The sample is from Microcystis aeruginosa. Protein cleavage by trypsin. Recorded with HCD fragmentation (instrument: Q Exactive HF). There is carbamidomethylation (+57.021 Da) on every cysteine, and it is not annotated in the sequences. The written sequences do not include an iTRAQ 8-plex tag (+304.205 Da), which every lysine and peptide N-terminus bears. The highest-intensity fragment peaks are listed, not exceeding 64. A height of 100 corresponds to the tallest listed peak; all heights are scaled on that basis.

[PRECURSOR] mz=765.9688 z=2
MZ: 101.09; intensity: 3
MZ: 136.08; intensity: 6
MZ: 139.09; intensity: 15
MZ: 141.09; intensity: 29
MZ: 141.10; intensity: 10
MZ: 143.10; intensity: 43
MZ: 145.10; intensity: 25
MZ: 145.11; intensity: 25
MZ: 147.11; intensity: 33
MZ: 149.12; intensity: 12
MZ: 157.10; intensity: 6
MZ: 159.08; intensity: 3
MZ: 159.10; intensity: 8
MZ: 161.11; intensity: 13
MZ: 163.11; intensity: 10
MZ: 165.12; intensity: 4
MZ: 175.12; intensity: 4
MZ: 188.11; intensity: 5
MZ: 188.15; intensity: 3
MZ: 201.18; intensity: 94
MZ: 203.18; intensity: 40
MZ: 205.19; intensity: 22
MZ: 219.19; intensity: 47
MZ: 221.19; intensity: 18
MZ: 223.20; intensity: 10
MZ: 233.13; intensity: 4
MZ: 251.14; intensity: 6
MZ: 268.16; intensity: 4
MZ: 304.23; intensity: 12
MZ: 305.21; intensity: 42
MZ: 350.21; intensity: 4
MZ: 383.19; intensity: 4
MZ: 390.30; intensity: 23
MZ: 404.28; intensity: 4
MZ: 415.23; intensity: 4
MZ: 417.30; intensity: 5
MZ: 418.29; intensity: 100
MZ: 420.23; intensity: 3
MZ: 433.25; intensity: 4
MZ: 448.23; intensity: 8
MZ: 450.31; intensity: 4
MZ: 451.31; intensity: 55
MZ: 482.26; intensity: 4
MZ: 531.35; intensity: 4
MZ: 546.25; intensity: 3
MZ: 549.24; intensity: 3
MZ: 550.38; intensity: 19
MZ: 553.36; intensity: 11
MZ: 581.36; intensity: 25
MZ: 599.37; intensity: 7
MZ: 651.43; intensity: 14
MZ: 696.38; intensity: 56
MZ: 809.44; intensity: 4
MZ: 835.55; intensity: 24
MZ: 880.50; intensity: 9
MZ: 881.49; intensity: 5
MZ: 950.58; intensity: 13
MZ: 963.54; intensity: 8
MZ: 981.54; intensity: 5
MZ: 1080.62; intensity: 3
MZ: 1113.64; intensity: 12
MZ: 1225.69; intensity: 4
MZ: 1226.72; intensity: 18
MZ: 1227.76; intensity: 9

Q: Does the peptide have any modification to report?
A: Yes. What should be reported: deamidation on N3.

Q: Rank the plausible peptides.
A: IYN(+0.98)ALTVK
Posterior probability: 99%

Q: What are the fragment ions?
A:
451.31	y1
550.38	y2
651.43	y3
835.55	y5
950.58	y6
1113.64	y7
418.29	b1
581.36	b2
696.38	b3
880.50	b5
981.54	b6
1080.62	b7
963.54	b6-H2O
390.30	a1
553.36	a2
136.08	Imm-Y
305.21	intact tag